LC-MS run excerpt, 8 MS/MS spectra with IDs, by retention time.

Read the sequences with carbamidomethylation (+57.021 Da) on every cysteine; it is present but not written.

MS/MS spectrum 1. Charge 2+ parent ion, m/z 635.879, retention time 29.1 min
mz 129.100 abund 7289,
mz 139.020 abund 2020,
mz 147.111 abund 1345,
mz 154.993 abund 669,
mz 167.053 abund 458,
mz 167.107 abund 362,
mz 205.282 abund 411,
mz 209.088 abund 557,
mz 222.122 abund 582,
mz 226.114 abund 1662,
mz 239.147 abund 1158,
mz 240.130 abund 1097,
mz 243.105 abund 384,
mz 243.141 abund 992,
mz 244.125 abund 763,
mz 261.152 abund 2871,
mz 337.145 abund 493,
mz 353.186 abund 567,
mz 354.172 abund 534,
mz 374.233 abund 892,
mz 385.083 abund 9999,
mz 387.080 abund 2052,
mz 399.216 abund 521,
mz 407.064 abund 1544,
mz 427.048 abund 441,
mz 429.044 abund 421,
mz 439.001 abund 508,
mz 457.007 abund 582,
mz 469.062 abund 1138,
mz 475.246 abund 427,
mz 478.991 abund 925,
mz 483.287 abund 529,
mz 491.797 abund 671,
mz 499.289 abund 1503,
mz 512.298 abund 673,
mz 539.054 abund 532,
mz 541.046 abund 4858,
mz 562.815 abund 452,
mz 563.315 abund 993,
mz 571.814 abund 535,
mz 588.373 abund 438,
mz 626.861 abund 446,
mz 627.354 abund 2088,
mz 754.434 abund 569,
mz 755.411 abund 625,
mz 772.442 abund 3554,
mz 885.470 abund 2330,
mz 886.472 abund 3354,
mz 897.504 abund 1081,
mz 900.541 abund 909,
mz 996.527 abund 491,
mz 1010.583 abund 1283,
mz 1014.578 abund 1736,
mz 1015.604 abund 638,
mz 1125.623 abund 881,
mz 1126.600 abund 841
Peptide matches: {"KQNKPSTLLNK": "99%"}
Monoisotopic mass: 1269.7405 Da; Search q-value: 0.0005
Peak identities: y1 = 147.111 | y2 = 261.152 | y3 = 374.233 | y5 = 588.373 | y7 = 772.442 | y8 = 900.541 | y9 = 1014.578 | y10++ = 571.814 | b4 = 499.289 | b8 = 897.504 | b9 = 1010.583 | b10++ = 562.815 | y1-H2O = 129.100 | y2-H2O = 243.141 | y2-NH3 = 244.125 | y7-H2O = 754.434 | y7-NH3 = 755.411 | y10-NH3 = 1125.623 | y10-NH3++ = 563.315 | b2-H2O = 239.147 | b2-NH3 = 240.130 | b3-H2O = 353.186 | b3-NH3 = 354.172 | precursor-H2O++ = 626.861 | precursor-NH3++ = 627.354 | PSTL internal = 399.216 | PSTLL internal = 512.298

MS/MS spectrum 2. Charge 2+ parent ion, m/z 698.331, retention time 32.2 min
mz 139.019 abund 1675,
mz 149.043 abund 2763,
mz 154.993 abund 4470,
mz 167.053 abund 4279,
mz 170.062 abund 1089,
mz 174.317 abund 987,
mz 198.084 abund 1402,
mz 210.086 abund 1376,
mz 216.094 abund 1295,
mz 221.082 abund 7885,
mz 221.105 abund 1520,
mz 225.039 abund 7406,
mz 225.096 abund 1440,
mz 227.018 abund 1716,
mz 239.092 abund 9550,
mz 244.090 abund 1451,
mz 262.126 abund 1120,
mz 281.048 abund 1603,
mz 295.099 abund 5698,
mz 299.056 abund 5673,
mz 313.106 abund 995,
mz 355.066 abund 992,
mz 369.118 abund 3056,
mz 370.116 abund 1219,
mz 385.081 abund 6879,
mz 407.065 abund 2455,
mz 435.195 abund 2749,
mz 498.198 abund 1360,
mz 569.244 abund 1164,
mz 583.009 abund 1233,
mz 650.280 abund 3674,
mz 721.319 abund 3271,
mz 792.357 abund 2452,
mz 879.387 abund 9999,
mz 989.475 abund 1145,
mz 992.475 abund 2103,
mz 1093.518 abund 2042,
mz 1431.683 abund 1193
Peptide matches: {"ASGSTLSAASQCQK": "99%"}
Monoisotopic mass: 1394.6460 Da; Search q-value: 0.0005
Peak identities: y3 = 435.195 | y5 = 650.280 | y6 = 721.319 | y7 = 792.357 | y8 = 879.387 | y9 = 992.475 | y10 = 1093.518 | b3 = 216.094 | b3-H2O = 198.084

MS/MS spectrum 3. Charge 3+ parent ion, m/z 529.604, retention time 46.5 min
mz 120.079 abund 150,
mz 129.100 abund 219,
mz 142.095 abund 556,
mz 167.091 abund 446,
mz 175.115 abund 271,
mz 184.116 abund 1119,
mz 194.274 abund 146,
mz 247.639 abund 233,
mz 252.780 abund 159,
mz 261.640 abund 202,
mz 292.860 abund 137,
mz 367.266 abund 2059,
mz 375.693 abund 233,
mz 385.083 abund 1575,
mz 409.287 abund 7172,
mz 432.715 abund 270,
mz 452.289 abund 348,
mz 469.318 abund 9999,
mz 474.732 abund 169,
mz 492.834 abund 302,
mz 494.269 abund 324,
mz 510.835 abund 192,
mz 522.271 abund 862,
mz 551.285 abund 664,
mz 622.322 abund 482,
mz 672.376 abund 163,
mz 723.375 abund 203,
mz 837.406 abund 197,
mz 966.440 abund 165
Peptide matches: {"LRDHVENTAGFATR": "90%"}
Monoisotopic mass: 1585.7961 Da; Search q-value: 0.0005
Peak identities: y1 = 175.115 | y4 = 494.269 | y4++ = 247.639 | y5 = 551.285 | y6 = 622.322 | y7 = 723.375 | y8 = 837.406 | y9 = 966.440 | b4 = 522.271 | b4++ = 261.640 | b6++ = 375.693 | b7++ = 432.715 | b8-NH3++ = 474.732 | immonium F = 120.079

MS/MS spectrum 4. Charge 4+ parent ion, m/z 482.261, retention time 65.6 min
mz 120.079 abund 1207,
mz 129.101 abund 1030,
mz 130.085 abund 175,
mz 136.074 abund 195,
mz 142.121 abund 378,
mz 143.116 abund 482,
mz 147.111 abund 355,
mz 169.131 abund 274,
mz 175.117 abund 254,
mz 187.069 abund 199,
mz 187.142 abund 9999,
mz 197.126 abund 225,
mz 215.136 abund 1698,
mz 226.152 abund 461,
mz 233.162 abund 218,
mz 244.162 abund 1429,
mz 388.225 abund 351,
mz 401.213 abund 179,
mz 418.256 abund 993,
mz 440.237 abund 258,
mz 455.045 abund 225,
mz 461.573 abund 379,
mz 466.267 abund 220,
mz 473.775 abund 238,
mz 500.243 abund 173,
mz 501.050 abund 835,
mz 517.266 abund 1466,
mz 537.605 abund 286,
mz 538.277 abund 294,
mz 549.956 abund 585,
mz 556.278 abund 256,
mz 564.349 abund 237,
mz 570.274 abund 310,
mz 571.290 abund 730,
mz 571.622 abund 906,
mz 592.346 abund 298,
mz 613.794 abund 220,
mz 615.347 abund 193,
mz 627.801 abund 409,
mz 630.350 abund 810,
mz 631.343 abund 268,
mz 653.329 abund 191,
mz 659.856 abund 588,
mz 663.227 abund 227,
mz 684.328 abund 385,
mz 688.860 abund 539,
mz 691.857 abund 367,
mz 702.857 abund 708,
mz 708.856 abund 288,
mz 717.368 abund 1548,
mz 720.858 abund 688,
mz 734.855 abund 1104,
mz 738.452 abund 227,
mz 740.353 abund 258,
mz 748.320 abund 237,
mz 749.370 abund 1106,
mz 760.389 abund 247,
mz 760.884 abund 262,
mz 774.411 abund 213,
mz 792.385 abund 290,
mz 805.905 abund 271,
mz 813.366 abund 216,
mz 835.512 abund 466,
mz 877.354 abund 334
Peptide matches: {"TLTIDM[+15.9949]RDEPGARPIPK": "99%"}
Monoisotopic mass: 1925.0040 Da; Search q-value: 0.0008
Peak identities: y1 = 147.111 | y2 = 244.162 | y7 = 738.452 | y8 = 835.512 | y8++ = 418.256 | y12++ = 691.857 | y12+++ = 461.573 | y13++ = 749.370 | y14++ = 805.905 | y14+++ = 537.605 | y15+++ = 571.290 | b2 = 215.136 | y1-H2O = 129.101 | y1-NH3 = 130.085 | y2-H2O = 226.152 | y9-H2O++ = 473.775 | y12-CH4SO++ = 659.856 | y13-CH4SO++ = 717.368 | b2-H2O = 197.126 | a2 = 187.142 | PGARPI internal = 592.346 | y15+++ 13C = 571.622

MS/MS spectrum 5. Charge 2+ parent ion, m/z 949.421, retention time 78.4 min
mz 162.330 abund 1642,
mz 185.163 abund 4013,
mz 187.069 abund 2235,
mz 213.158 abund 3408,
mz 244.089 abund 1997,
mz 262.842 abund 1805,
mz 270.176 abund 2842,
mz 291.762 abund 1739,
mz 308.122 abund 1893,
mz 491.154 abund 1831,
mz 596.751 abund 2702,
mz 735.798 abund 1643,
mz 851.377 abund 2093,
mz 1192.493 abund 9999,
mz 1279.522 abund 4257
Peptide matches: {"VLGEGYSPEDEEDMSIK": "90%"}
Monoisotopic mass: 1896.8299 Da; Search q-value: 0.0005
Peak identities: y7 = 851.377 | y10 = 1192.493 | y10++ = 596.751 | y11 = 1279.522 | b2 = 213.158 | b3 = 270.176 | a2 = 185.163 | GE internal = 187.069 | GEG internal = 244.089 | GYS internal = 308.122

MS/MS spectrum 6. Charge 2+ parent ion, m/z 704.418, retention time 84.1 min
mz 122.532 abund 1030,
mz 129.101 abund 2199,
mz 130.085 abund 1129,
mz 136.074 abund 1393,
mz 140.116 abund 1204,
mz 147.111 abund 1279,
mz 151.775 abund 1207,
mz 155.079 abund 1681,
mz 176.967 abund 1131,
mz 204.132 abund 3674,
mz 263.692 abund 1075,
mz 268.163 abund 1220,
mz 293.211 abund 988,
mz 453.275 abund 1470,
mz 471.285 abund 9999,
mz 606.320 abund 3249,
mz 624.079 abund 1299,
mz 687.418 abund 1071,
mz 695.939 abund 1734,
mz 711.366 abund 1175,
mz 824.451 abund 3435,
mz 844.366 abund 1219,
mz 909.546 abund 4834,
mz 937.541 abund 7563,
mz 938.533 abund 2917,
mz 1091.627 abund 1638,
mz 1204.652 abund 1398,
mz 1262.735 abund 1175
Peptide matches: {"TLRNPELIPGLGK": "99%"}
Monoisotopic mass: 1406.8245 Da; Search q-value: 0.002
Peak identities: y1 = 147.111 | y2 = 204.132 | y5 = 471.285 | b6 = 711.366 | b7 = 824.451 | b8 = 937.541 | b10 = 1091.627 | y1-H2O = 129.101 | y1-NH3 = 130.085 | y9-H2O++ = 453.275 | a8 = 909.546 | PG internal = 155.079 | IPG internal = 268.163

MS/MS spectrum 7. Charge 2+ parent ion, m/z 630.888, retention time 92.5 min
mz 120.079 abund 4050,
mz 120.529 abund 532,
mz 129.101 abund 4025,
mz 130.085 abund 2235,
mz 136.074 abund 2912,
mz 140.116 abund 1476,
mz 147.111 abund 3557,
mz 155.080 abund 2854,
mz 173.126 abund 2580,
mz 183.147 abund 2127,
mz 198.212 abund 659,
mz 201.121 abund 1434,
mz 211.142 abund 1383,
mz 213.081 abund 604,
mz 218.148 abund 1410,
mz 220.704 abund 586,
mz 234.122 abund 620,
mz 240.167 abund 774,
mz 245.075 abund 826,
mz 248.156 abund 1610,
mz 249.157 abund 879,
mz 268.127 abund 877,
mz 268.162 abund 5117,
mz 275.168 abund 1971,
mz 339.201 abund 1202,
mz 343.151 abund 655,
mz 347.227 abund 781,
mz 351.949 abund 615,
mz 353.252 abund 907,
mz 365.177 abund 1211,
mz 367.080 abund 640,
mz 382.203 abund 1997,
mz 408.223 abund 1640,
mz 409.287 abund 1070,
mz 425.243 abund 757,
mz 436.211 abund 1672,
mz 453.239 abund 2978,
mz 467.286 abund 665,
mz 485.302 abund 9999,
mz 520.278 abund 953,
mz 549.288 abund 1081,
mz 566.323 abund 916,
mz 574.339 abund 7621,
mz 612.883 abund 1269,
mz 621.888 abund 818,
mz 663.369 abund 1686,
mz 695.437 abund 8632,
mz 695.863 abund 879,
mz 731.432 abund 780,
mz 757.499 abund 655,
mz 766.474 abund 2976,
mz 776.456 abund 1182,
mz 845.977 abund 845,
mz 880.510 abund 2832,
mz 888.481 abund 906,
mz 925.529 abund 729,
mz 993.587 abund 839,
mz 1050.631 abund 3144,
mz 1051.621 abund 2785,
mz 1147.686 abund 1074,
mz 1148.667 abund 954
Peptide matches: {"IPGLNAPIPLGAK": "99%"}
Monoisotopic mass: 1259.7602 Da; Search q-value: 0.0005
Peak identities: y1 = 147.111 | y2 = 218.148 | y3 = 275.168 | y5 = 485.302 | y7 = 695.437 | y8 = 766.474 | y9 = 880.510 | y12++ = 574.339 | b2 = 211.142 | b3 = 268.162 | b6 = 566.323 | b7 = 663.369 | b8 = 776.456 | y1-H2O = 129.101 | y1-NH3 = 130.085 | y2-NH3 = 201.121 | a2 = 183.147 | a3 = 240.167 | PG internal = 155.080 | PLGA internal = 339.201 | PGLN internal = 382.203 | PGLNA internal = 453.239

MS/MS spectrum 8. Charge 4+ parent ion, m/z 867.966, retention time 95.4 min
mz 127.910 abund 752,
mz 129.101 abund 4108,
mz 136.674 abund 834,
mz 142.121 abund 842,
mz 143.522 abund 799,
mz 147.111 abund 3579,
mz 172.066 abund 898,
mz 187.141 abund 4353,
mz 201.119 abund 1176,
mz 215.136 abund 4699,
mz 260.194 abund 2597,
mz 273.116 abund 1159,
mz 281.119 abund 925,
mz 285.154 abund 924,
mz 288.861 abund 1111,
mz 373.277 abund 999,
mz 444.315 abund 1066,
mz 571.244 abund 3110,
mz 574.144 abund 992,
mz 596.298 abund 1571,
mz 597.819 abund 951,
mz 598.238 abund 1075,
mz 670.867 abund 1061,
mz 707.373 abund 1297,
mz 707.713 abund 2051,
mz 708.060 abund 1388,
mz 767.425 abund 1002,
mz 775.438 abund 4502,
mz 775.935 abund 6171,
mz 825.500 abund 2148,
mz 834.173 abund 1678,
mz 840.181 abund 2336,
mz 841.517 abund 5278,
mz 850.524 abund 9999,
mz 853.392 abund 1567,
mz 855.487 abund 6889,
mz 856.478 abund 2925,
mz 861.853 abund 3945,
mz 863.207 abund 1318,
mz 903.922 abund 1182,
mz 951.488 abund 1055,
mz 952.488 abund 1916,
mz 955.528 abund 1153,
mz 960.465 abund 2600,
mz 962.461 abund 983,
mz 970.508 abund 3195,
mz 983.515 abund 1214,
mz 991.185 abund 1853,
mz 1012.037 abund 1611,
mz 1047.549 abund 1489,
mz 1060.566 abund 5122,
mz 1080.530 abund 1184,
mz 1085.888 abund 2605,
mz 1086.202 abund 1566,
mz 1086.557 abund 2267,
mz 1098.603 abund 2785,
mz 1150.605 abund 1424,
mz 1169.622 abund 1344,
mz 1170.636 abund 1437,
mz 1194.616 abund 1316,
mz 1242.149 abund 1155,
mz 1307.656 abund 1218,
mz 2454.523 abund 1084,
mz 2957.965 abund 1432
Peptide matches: {"ITNGLDLEDKLHPGGPFDPLGLAKDPDQAAILK": "90%"}
Monoisotopic mass: 3467.8300 Da; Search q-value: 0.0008
Peak identities: y1 = 147.111 | y2 = 260.194 | y3 = 373.277 | y3++ = 187.141 | y4 = 444.315 | y8 = 855.487 | y9 = 970.508 | y10 = 1098.603 | y11 = 1169.622 | y15++ = 775.438 | y19++ = 983.515 | y20++ = 1012.037 | y21++ = 1060.566 | y21+++ = 707.373 | y27+++ = 952.488 | y30+++ = 1047.549 | b2 = 215.136 | b18++ = 960.465 | b22++ = 1150.605 | b25++ = 1307.656 | y1-H2O = 129.101 | b6-H2O = 596.298 | b11-H2O = 1194.616 | b11-H2O++ = 597.819 | TNG internal = 273.116 | NGL internal = 285.154 | PGGPFD internal = 571.244 | y21+++ 13C = 707.713 | y15++ 13C = 775.935

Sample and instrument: Protease for the digest: trypsin. Spectra were recorded on Orbitrap Exploris 480 using HCD fragmentation.